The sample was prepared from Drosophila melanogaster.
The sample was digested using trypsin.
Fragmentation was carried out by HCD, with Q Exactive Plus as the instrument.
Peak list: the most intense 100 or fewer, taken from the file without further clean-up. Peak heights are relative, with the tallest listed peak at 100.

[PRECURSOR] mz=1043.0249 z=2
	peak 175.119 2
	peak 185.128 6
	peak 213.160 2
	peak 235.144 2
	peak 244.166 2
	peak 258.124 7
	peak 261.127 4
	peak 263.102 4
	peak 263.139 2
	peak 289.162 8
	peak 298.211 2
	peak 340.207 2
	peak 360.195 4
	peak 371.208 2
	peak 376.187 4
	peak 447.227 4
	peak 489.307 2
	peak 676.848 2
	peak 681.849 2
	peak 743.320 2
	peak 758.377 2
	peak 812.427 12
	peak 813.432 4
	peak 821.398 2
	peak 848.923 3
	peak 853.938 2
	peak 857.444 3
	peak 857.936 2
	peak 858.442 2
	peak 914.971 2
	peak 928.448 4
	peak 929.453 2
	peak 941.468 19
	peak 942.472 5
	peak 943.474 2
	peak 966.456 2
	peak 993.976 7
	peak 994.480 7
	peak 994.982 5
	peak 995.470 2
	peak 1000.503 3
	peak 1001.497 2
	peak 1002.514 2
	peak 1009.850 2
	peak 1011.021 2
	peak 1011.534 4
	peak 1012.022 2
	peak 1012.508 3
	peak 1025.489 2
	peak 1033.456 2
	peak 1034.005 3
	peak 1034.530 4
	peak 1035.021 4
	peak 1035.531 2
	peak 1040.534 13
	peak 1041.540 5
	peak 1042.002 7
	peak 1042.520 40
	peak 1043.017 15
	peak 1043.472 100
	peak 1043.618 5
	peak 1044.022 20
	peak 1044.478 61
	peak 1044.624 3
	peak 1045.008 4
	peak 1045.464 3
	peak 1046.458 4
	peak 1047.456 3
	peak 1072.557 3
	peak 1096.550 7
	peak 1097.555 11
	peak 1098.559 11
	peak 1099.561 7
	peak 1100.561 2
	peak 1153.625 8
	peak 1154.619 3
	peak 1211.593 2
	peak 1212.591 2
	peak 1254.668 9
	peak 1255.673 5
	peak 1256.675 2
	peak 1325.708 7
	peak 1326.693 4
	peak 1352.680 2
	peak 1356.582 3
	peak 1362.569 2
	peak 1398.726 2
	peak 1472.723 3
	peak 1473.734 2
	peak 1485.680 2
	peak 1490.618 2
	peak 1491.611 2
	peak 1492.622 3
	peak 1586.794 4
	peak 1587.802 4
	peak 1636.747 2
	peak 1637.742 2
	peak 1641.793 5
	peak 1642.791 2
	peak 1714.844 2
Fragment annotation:
  185.128 y1 +R[+10.0083]
  298.211 y2 +I
  812.427 y7
  941.468 y8 +E
  1040.534 y9 +V
  1153.625 y10 +L
  1254.668 y11 +T
  1325.708 y12 +A
  1586.794 y14 +NM[+15.9949]
  1714.844 y15 +Q
  258.124 b2 +WA
  371.208 b3 +L
  848.923 y15-H2O++
  743.320 b6-NH3
  1011.021 p-CH4SO++
  813.432 y7 isotope
  942.472 y8 isotope
  943.474 y8 2nd isotope
  1041.540 y9 isotope
  1154.619 y10 isotope
  1255.673 y11 isotope
  1256.675 y11 2nd isotope
  1587.802 y14 isotope
First choice: WALQNM[+15.9949]ATLVEGSNQQIR[+10.0083], probability 99%
Modified residues: oxidation on M6 and a heavy SILAC label on R18
Chemical formula: C82[13C]6H143N23[15N]4O29S
Theoretical neutral mass: 2084.0348 Da
Explained intensity: 21%
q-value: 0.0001
Protein's organism: Drosophila melanogaster
Precursor neutral mass: 2084.035 Da